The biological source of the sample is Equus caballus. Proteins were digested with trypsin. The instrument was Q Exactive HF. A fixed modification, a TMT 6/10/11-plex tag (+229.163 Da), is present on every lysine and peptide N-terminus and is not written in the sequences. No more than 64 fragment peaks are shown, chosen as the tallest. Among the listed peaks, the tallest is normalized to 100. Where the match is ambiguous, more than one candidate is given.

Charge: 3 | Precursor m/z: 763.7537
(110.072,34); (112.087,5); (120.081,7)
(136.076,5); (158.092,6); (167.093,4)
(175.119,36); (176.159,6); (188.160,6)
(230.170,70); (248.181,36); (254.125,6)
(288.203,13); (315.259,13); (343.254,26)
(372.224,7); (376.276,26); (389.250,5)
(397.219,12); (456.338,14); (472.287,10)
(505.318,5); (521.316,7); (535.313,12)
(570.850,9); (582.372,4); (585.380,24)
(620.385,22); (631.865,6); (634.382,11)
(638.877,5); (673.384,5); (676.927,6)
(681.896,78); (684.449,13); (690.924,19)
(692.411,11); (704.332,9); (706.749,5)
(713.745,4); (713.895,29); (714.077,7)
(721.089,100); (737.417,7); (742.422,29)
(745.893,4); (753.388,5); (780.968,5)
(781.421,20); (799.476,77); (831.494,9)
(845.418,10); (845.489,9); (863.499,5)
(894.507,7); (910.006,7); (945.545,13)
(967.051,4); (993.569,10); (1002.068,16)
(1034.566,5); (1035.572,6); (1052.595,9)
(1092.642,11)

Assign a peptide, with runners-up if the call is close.
LLEVDNRVVLPM[Oxidation]EM[Oxidation]TIR
Reliability: 0.99

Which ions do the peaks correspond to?
ion	m/z
b(5)	799.476
intact tag	230.170
y(1)	175.119
y(12)-CH4SO++	713.895
prec-CH4SO+++	742.422
b(1)	343.254
b(3)	585.380
b(10)++	690.924
b(2)	456.338
a(1)	315.259
b(4)	684.449
y(2)	288.203
b(7)++	535.313
b(9)++	634.382
y(4)-CH4SO	472.287
y(7)-CH4SO	845.418
b(7)-NH3	1052.595
y(3)-NH3	372.224
y(1)-NH3	158.092
y(3)	389.250
imm(R-NH3)	112.087
y(12)++	745.893